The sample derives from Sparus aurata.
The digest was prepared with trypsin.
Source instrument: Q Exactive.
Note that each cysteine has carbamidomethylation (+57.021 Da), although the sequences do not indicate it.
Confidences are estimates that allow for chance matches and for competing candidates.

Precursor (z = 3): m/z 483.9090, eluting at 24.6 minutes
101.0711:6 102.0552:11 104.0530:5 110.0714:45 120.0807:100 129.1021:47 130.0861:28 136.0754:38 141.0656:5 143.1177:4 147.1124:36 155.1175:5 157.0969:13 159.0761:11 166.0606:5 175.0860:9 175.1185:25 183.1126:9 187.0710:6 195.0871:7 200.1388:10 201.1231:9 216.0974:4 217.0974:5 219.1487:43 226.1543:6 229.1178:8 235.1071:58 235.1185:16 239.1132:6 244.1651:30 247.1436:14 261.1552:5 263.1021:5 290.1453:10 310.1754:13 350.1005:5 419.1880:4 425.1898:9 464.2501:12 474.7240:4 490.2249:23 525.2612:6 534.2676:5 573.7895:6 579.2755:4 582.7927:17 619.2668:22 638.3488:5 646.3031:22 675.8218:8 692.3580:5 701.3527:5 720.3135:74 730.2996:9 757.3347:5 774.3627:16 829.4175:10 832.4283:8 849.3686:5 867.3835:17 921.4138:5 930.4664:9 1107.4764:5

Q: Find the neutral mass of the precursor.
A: The value is 1448.705 Da, the product of (m/z − 1.00728) and 3.

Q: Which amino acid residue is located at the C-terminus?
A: Lysine, K.

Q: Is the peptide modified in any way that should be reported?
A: No modifications to list.

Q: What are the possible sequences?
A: VGEPHTHLDGYPK (confidence 99%)

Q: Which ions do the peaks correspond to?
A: 147.1124 = y1; 244.1651 = y2; 464.2501 = y4; 579.2755 = y5; 290.1453 = y5++; 692.3580 = y6; 829.4175 = y7; 930.4664 = y8; 534.2676 = y9++; 582.7927 = y10++; 675.8218 = y12++; 157.0969 = b2; 130.0861 = y1-NH3; 226.1543 = y2-H2O; 525.2612 = y9-H2O++; 573.7895 = y10-H2O++; 129.1021 = a2; 102.0552 = immonium E; 110.0714 = immonium H; 136.0754 = immonium Y

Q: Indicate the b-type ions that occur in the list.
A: b2.

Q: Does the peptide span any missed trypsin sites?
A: No, none.